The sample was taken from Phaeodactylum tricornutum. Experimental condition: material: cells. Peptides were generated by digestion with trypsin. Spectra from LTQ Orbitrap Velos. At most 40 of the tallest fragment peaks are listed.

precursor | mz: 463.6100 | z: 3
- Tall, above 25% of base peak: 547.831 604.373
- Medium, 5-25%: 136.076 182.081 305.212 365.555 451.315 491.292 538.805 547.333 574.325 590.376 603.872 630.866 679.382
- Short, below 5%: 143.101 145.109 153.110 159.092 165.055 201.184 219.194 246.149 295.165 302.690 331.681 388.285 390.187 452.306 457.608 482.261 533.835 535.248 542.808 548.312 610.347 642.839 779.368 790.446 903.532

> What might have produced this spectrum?
[iTRAQ8plex]-WGGGK[iTRAQ8plex]IY
Probability correct: 95%

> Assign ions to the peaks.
{"136.076": "immonium Y", "159.092": "immonium W", "182.081": "y1", "295.165": "y2", "305.212": "cleaved tag", "457.608": "prec-H2O^3+", "491.292": "b1", "547.831": "b5^2+", "548.312": "b2", "604.373": "b6^2+"}

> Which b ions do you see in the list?
b1, b2, b5 and b6.

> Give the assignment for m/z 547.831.
The signal at m/z 547.831 corresponds to b5^2+, namely the first 5 residues (WGGGK), charge 2+.

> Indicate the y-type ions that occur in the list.
y1 and y2.

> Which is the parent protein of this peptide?
Photosystem II extrinsic protein V (psbV, A0T0C6), residues 156 to 162.